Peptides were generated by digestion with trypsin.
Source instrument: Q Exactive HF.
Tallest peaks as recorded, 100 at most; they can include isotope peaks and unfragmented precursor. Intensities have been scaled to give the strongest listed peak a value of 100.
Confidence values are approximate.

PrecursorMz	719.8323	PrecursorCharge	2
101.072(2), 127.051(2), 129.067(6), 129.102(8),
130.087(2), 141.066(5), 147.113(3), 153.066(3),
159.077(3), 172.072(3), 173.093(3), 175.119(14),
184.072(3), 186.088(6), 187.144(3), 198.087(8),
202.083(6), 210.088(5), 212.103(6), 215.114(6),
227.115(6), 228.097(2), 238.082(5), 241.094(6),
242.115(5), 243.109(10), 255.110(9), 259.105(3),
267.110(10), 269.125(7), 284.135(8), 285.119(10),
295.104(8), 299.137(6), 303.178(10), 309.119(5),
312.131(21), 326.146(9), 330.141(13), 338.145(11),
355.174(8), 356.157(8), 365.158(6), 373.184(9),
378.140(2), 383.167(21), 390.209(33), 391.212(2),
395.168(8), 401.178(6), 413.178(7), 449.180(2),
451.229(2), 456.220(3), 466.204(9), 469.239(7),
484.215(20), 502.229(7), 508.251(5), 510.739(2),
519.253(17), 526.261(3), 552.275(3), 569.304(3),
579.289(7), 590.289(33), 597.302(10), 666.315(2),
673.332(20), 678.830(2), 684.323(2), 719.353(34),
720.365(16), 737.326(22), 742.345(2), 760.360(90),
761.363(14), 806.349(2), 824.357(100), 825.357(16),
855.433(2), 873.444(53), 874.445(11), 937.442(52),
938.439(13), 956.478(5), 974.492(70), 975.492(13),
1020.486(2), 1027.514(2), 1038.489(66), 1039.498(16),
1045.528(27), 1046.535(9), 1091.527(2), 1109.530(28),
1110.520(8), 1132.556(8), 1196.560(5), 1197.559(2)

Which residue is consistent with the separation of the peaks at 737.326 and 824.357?
Taking the difference yields 87.031, in agreement with serine (S), residue mass 87.032.

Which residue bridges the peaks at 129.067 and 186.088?
The peaks are 57.021 apart, matching glycine (G) with residue mass 57.021.

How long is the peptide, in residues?
A total of 16 residues.

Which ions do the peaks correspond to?
175.119 y1 +R | 303.178 y3 +GA | 390.209 y4 +S | 519.253 y5 +E | 590.289 y6 +A | 737.326 y7 +M[+15.9949] | 824.357 y8 +S | 937.442 y9 +L | 1038.489 y10 +T | 1109.530 y11 +A | 1196.560 y12 +S | 129.067 b2 +AG | 186.088 b3 +G | 243.109 b4 +G | 330.141 b5 +S | 401.178 b6 +A | 502.229 b7 +T | 373.184 y4-NH3 | 673.332 y7-CH4SO | 760.360 y8-CH4SO | 806.349 y8-H2O | 873.444 y9-CH4SO | 974.492 y10-CH4SO | 1020.486 y10-H2O | 510.739 y10-H2O++ | 1045.528 y11-CH4SO | 1132.556 y12-CH4SO | 312.131 b5-H2O | 383.167 b6-H2O | 484.215 b7-H2O | 597.302 b8-H2O | 101.072 a2 | 215.114 a4 | 141.066 int SA-H2O | 159.077 int SA | 172.072 int GGG | 173.093 int AT | 184.072 int GGS-H2O | 202.083 int GGS | 259.105 int GGGS | 391.212 y4 M+1 | 761.363 y8-CH4SO M+1 | 825.357 y8 M+1 | 874.445 y9-CH4SO M+1 | 938.439 y9 M+1 | 975.492 y10-CH4SO M+1 | 1039.498 y10 M+1 | 1046.535 y11-CH4SO M+1 | 1197.559 y12 M+1

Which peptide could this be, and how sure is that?
AGGGSATLSM[+15.9949]AESGAR
Confidence: high, 99%
Other contenders: nothing close

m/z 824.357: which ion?
m/z 824.357, ion y8, the last 8 residues (SMAESGAR), charge 1+.

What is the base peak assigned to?
Identity of m/z 824.357: y8 - the last 8 residues (SMAESGAR), charge 1+.

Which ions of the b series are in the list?
b2, b3, b4, b5, b6 and b7.

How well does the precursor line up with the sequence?
The computed m/z is 719.8332; the error is therefore -1.2 ppm.